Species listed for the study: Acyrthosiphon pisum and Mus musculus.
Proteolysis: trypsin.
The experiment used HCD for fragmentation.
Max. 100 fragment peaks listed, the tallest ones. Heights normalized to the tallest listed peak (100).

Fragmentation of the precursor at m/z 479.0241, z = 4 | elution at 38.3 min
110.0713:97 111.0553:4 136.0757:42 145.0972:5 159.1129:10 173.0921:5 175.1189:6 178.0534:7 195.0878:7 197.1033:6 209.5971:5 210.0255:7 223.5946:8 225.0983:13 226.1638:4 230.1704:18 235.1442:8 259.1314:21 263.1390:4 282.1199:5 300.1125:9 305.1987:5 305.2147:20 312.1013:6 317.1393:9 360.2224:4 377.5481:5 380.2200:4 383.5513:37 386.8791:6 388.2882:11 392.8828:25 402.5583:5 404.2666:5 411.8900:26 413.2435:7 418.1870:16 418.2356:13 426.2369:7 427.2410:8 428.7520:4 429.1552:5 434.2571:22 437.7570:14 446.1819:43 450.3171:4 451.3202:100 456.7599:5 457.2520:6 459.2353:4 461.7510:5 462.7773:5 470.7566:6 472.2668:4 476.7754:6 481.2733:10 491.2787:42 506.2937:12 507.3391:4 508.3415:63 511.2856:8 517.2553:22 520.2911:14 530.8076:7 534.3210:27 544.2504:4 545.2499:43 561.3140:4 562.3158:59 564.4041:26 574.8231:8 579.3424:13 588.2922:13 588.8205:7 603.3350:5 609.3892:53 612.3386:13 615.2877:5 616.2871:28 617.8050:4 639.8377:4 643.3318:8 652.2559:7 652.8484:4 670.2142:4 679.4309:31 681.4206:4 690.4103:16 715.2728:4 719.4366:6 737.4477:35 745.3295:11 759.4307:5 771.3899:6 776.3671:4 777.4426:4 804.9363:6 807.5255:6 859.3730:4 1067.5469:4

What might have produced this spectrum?
EGAK(tmtpro)YVSHGATGK(tmtpro) 99%

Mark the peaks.
- 110.07: imm H
- 136.08: imm Y
- 145.10: internal-AT-CO
- 173.09: internal-AT
- 195.09: internal-HG
- 197.10: internal-SH-CO
- 225.10: internal-SH
- 226.16: y1 2+
- 235.14: internal-YV-CO
- 263.14: internal-YV
- 282.12: internal-SHG
- 305.20: y3 2+
- 305.21: intact tag
- 360.22: y5-H2O 2+
- 392.88: b8 3+
- 411.89: b9 3+
- 418.24: b5-H2O 2+
- 427.24: b5 2+
- 428.75: y6-H2O 2+
- 437.76: y6 2+
- 451.32: y1
- 472.27: y7-H2O 2+
- 476.78: b6 2+
- 481.27: y7 2+
- 508.34: y2
- 511.29: b7-H2O 2+
- 520.29: b7 2+
- 530.81: y8 2+
- 588.82: b8 2+
- 603.34: y9-H2O 2+
- 609.39: y3
- 612.34: y9 2+
- 652.85: b10 2+
- 690.41: b4
- 719.44: y5-H2O
- 737.45: y5

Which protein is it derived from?
Argininosuccinate synthase (Ass1, P16460, Mus musculus), residues 109 to 121.